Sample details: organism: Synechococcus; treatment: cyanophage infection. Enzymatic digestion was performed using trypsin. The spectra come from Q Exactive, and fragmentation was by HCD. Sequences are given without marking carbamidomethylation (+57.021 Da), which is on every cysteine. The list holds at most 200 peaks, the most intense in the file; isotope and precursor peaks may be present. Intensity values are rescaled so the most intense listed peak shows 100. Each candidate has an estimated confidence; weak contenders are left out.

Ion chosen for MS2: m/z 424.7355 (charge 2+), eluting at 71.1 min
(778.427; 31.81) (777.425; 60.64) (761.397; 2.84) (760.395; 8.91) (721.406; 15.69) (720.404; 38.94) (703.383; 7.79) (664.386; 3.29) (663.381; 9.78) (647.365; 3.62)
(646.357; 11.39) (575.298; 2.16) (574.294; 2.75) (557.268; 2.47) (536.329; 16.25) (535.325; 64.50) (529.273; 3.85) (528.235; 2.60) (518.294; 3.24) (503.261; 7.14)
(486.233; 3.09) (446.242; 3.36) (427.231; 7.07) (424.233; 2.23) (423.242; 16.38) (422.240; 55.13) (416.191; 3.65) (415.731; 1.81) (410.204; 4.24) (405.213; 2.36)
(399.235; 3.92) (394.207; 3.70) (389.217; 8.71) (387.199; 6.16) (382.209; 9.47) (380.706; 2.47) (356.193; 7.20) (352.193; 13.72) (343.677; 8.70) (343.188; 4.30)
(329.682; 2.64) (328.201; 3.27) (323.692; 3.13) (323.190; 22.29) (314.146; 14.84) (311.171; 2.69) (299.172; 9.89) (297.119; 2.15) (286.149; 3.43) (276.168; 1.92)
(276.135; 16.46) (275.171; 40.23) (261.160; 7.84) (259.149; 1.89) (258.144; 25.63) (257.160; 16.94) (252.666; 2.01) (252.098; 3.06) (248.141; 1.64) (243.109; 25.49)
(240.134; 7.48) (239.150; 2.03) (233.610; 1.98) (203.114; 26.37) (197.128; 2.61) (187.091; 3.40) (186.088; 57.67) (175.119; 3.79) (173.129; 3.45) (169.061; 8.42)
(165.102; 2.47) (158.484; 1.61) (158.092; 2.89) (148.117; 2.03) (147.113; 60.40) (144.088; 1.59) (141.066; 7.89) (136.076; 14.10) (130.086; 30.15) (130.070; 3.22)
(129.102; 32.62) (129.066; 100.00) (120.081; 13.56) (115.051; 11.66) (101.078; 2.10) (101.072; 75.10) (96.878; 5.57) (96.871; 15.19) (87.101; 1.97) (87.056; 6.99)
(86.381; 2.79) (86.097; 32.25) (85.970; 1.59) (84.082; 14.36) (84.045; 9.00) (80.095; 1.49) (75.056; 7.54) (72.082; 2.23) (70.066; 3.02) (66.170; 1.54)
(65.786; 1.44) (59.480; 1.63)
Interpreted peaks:
mz,ion
84.045,immonium Q-NH3
84.082,immonium K-NH3
86.097,immonium L/I
87.056,int. GG-CO
87.101,immonium L/I 13C
101.072,a2
115.051,int. GG
120.081,immonium F
129.066,b2
129.102,y1-H2O
130.070,b2 13C
130.086,y1-NH3
147.113,y1
148.117,y1 13C
158.092,a3
186.088,b3
187.091,b3 13C
243.109,int. GGQ
248.141,int. FQ-CO
257.160,y2-H2O
258.144,y2-NH3
259.149,y2-NH3 13C
261.160,int. LF
275.171,y2
276.135,int. FQ
286.149,a4
297.119,b4-NH3
299.172,int. GQL
314.146,b4
352.193,y6-NH3++
356.193,int. GGQL
380.706,y7-NH3++
389.217,y7++
399.235,a5
405.213,y3-NH3
410.204,b5-NH3
415.731,precursor-H2O++
422.240,y3
423.242,y3 13C
427.231,b5
446.242,int. GQLF
518.294,y4-NH3
535.325,y4
536.329,y4 13C
557.268,b6-NH3
574.294,b6
575.298,b6 13C
646.357,y5-NH3
647.365,y5-NH3 13C
663.381,y5
664.386,y5 13C
703.383,y6-NH3
720.404,y6
721.406,y6 13C
760.395,y7-NH3
761.397,y7-NH3 13C
777.425,y7
778.427,y7 13C
Leading candidate: AGGQLFQK 99%
Mods: none
Precursor mass error: +1.5 ppm
Share of listed intensity explained: 82%
Bonds covered: 7 of 7
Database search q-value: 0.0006
Neutral mass: 847.456 Da
Termini: one end was not made by the enzyme
Order not fixed by the main ion series: none